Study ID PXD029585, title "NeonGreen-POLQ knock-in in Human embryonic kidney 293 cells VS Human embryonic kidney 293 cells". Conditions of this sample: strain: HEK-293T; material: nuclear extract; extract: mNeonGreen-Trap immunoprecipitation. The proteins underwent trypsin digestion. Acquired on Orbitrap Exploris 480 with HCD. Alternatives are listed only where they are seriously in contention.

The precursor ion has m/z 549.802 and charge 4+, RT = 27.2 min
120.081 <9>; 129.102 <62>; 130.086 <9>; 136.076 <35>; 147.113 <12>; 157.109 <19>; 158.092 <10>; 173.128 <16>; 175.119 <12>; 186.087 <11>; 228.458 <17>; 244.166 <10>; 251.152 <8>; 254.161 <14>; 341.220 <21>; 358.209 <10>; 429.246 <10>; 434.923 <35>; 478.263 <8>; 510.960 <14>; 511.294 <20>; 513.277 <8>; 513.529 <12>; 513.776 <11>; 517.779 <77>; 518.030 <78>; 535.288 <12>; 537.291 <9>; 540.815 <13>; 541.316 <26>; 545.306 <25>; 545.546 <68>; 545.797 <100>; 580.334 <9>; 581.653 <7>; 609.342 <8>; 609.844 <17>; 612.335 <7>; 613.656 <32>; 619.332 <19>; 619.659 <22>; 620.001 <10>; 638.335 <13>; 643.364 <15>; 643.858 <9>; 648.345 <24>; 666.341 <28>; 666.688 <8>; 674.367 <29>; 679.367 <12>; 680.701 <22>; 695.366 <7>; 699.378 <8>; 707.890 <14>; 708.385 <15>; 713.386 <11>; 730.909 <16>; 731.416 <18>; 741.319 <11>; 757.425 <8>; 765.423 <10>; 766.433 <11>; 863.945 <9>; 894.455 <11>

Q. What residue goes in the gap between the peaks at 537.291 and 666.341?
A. The interval measures 129.050 and matches glutamate (E), residue mass 129.043.

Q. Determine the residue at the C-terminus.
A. K = lysine.

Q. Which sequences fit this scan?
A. RPPWEVEGARPRPGRNPPK
Confidence in the match: 99%

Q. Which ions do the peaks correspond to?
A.
| m/z | ion |
|---|---|
| 147.113 | y1 |
| 244.166 | y2 |
| 341.220 | y3 |
| 434.923 | y12³⁺ |
| 510.960 | y14³⁺ |
| 648.345 | y17³⁺ |
| 680.701 | y18³⁺ |
| 254.161 | b2 |
| 537.291 | b4 |
| 666.341 | b5 |
| 894.455 | b7 |
| 638.335 | b11²⁺ |
| 619.332 | b16³⁺ |
| 129.102 | y1-H2O |
| 130.086 | y1-NH3 |
| 643.364 | y12-NH3²⁺ |
| 707.890 | y13-NH3²⁺ |
| 757.425 | y14-NH3²⁺ |
| 545.306 | parent-H2O⁴⁺ |
| 545.546 | parent-NH3⁴⁺ |
| 511.294 | y14³⁺+i |
| 545.797 | parent-NH3⁴⁺+i |

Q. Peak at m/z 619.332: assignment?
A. The ion b16³⁺ gives the peak at m/z 619.332; it corresponds to the first 16 residues (RPPWEVEGARPRPGRN), charge 3+.